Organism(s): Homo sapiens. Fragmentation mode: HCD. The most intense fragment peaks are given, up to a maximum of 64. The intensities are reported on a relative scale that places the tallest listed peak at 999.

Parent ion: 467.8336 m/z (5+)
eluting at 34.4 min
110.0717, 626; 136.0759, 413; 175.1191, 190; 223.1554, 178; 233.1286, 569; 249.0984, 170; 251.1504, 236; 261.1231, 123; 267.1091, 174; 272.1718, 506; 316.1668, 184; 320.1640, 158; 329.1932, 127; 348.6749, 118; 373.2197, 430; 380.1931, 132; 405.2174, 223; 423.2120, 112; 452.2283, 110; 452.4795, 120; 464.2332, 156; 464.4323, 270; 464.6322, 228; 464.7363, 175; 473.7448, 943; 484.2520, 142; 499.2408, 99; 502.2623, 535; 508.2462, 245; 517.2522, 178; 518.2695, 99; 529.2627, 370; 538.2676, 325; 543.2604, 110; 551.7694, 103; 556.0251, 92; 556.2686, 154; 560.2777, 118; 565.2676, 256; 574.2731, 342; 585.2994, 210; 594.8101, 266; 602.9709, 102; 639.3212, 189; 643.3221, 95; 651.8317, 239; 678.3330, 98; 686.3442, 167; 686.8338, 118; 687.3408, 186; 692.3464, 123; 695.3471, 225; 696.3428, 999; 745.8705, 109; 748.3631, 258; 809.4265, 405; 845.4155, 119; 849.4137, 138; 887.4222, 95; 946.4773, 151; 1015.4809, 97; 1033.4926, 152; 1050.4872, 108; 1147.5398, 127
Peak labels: 175.1191 y1 +R | 272.1718 y2 +P | 373.2197 y3 +T | 502.2623 y4 +E | 639.3212 y5 +H | 320.1640 y5(2+) | 696.3428 y6 +G | 348.6749 y6(2+) | 809.4265 y7 +L | 405.2174 y7(2+) | 473.7448 y8(2+) +H | 316.1668 y8(3+) | 538.2676 y9(2+) +E | 594.8101 y10(2+) +L | 651.8317 y11(2+) +N | 745.8705 y13(2+) +TS | 692.3464 y18(3+) | 261.1231 b2 +PY | 518.2695 b4 +TR | 845.4155 b7 +PTE | 423.2120 b7(2+) | 1033.4926 b9 +TS | 517.2522 b9(2+) | 1147.5398 b10 +N | 574.2731 b10(2+) | 484.2520 y4-18 | 678.3330 y6-18 | 529.2627 y9-18(2+) | 643.3221 y11-17(2+) | 1015.4809 b9-18 | 508.2462 b9-18(2+) | 565.2676 b10-18(2+) | 233.1286 a2 | 464.2332 parent-18(5+) | 464.4323 parent-17(5+) | 223.1554 int(HL-28) | 249.0984 int(EH-18) | 251.1504 int(HL) | 267.1091 int(EH) | 380.1931 int(LEH) | 110.0717 imm(H) | 136.0759 imm(Y) | 464.6322 parent-17(5+)+i
Proposed sequence: PYTRPTETSNLEHLGHETPR
Chance of being right: 99%
Elemental formula: C100H155N31O34
Monoisotopic mass: 2334.1353 Da
Explained intensity: 80%
Cleavages seen: 14 of 19
Source protein: N-acetylglucosamine-1-phosphotransferase subunit gamma (GNPTG, Q9UJJ9)
Residues: 269-288
Measured neutral mass: 2334.132 Da